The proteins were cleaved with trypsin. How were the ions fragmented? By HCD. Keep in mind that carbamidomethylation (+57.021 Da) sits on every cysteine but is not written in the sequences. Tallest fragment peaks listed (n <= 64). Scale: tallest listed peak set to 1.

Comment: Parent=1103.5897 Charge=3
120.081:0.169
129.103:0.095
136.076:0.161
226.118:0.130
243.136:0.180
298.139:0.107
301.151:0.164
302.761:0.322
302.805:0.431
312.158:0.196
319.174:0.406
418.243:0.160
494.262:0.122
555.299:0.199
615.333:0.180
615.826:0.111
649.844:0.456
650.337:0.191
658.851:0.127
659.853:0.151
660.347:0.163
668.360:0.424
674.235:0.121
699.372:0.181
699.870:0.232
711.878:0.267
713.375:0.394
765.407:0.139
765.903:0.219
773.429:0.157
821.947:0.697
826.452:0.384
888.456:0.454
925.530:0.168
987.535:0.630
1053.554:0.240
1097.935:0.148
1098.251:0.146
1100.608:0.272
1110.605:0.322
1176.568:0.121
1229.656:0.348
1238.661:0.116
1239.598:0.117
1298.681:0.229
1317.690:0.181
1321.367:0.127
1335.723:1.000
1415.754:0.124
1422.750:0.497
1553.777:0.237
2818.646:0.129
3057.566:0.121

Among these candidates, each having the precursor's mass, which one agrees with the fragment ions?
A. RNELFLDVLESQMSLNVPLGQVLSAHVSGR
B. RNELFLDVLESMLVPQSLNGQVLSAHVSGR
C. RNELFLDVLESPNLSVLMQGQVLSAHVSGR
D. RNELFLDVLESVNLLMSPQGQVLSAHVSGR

Chosen: D (RNELFLDVLESVNLLMSPQGQVLSAHVSGR). Counting the matched b and y ions gives 17 for A, 17 for B, 18 for C and 26 for D.

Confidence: 0.99
Fragment annotation: 120.08 (imm. F); 226.12 (internal PQ); 243.14 (internal EL); 301.15 (internal SVN); 319.17 (y_3); 418.24 (y_4); 494.26 (b_8 2+); 555.30 (y_5); 615.33 (b_10 2+); 649.84 (b_11-H2O 2+); 650.34 (b_11-NH3 2+); 658.85 (b_11 2+); 659.85 (y_13-NH3 2+); 660.35 (b_5); 668.36 (y_13 2+); 699.37 (b_12-H2O 2+); 699.87 (b_12-NH3 2+); 711.88 (y_14 2+); 713.38 (y_7); 765.41 (b_13 2+); 765.90 (b_13 2+ isotope); 773.43 (b_6); 821.95 (b_14 2+); 826.45 (y_8); 888.46 (b_7); 925.53 (y_9); 987.54 (b_8); 1100.61 (b_9); 1110.61 (y_11); 1229.66 (b_10); 1238.66 (y_12); 1298.68 (b_23 2+); 1317.69 (y_13-H2O); 1335.72 (y_13); 1415.75 (b_12); 1422.75 (y_14); 1553.78 (y_15)